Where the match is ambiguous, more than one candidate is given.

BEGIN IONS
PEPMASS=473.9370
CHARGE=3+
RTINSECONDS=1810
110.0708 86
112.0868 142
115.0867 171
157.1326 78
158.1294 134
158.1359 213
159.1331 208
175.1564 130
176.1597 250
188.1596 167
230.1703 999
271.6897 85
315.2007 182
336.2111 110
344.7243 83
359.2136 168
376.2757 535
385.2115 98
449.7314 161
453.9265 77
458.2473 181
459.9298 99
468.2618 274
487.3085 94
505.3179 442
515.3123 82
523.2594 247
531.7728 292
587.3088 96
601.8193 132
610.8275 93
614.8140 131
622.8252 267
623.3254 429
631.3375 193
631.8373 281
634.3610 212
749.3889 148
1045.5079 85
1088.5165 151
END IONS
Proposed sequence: [+229.1629]-RREEDEK[+229.1629] - about even; else [+229.1629]-ERRDEEK[+229.1629] - less likely
More than one sequence is compatible with the scan.
Peak assignments (best match): y(1) = 376.2757 | y(2) = 505.3179 | y(4) = 749.3889 | b(2)(2+) = 271.6897 | b(3)(2+) = 336.2111 | b(5)(2+) = 458.2473 | y(2)-H2O = 487.3085 | b(5)-NH3(2+) = 449.7314 | precursor-NH3(3+) = 468.2618 | imm R-NH3 = 112.0868 | whole tag = 230.1703

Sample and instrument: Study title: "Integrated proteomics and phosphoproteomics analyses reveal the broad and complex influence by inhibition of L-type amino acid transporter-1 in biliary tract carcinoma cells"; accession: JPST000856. The sample was taken from Homo sapiens. Sample details: strain: KKU-213; material: biliary tract cancer cells; extract: whole proteome. Digest: trypsin. MS/MS acquired on Q Exactive.